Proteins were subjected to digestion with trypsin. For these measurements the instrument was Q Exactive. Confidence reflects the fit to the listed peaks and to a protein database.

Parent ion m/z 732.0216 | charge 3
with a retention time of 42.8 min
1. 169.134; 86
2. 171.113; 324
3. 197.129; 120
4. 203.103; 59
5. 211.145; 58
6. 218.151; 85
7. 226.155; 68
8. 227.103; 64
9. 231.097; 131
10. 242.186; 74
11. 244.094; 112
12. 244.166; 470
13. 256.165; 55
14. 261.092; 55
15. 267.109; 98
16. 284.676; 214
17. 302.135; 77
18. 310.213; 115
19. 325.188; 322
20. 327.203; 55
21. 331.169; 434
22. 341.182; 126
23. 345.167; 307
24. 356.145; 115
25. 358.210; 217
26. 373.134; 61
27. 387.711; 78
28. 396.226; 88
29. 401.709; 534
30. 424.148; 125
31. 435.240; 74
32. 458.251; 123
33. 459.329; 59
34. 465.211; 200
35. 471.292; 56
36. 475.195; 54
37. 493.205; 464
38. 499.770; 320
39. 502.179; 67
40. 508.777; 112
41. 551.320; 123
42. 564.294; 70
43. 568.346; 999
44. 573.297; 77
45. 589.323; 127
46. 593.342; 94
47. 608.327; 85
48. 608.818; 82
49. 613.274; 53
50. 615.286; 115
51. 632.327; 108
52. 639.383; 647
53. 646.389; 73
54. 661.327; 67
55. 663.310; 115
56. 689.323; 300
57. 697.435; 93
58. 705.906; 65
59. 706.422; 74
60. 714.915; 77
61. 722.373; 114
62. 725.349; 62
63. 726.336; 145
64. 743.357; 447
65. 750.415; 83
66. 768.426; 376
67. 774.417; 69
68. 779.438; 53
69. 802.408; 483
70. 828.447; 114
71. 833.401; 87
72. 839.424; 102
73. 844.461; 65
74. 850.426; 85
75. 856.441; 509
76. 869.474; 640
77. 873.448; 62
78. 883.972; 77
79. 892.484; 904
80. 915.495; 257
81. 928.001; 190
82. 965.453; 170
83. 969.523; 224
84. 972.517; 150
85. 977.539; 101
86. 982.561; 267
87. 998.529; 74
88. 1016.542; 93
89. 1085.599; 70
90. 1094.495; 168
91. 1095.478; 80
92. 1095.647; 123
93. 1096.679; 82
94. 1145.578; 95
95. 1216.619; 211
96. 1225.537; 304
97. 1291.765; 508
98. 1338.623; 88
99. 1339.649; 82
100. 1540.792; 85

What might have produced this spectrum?
KLEEDQIIMEDQNC(mmts)KLAK
Certainty: 90%

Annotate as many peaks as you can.
- 218.151: y2
- 242.186: b2
- 459.329: y4
- 608.327: y5
- 613.274: y10 2+
- 689.323: y17 3+
- 722.373: y6
- 725.349: b6-H2O
- 743.357: b6
- 828.447: a7
- 833.401: y7-NH3
- 839.424: b7-NH3
- 850.426: y7
- 856.441: b7
- 965.453: y8
- 969.523: b8
- 1094.495: y9
- 1225.537: y10
- 1338.623: y11